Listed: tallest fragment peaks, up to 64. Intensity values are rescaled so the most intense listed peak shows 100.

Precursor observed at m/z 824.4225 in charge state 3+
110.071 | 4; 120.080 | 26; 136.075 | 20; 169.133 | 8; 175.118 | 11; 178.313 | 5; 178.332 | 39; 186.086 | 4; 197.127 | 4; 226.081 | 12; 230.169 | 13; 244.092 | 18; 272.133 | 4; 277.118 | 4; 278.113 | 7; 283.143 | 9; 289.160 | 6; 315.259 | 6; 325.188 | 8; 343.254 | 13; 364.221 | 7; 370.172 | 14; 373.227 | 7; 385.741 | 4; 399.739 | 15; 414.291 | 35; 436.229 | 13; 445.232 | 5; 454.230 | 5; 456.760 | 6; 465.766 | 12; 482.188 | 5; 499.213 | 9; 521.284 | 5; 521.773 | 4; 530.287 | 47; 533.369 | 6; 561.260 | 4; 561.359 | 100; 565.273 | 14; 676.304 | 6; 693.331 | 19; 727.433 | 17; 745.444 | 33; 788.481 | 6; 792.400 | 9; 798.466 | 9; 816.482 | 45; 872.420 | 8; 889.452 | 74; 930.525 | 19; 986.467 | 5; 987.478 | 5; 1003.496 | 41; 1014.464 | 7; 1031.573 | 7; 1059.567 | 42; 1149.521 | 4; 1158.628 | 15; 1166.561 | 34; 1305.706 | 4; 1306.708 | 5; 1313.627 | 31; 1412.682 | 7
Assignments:
  120.08 Imm-F
  136.08 Imm-Y
  169.13 int(PV-CO)
  175.12 y1+
  186.09 int(AN)
  197.13 int(PV)
  226.08 int(NE-H2O)
  230.17 intact tag
  244.09 int(NE)
  272.13 y2-NH3+
  277.12 int(EF)
  278.11 int(YN)
  283.14 y4++
  289.16 y2+
  315.26 a1+
  325.19 int(PVQ)
  343.25 b1+
  370.17 int(PSAN)
  414.29 b2+
  436.23 y3+
  445.23 y7++
  454.23 int(PVQE)
  499.21 int(PSANE)
  533.37 a3+
  561.36 b3+
  565.27 y4+
  676.30 y5-NH3+
  693.33 y5+
  727.43 b5-H2O+
  745.44 b5+
  788.48 a6+
  792.40 y6+
  798.47 b6-H2O+
  816.48 b6+
  872.42 y7-NH3+
  889.45 y7+
  930.53 b7+
  986.47 y8-NH3+
  987.48 y8-NH3+ M+1
  1003.50 y8+
  1031.57 a8+
  1059.57 b8+
  1158.63 b9+
  1166.56 y9+
  1305.71 b10+
  1306.71 b10+ M+1
  1313.63 y10+
Peptide call: (tmt)-IAFPSANEVFYNPVQEFNR (99%)
Modified residues: a TMT 6/10/11-plex tag on the N-terminus
Error: -1.1 ppm
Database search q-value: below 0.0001
From protein: tRNA (guanine(26)-N(2))-dimethyltransferase (TRMT1, Q9NXH9)
Protein positions: 64-82
Neutral mass: 2470.246 Da
Order not fixed by the main ion series: P4-S5

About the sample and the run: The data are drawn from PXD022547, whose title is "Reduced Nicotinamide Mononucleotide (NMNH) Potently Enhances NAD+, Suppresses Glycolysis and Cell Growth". In terms of species, the sample is from Homo sapiens. Sample conditions: material: cultured cells. Proteolysis: trypsin. Fragmentation: HCD; instrument: Orbitrap Fusion Lumos.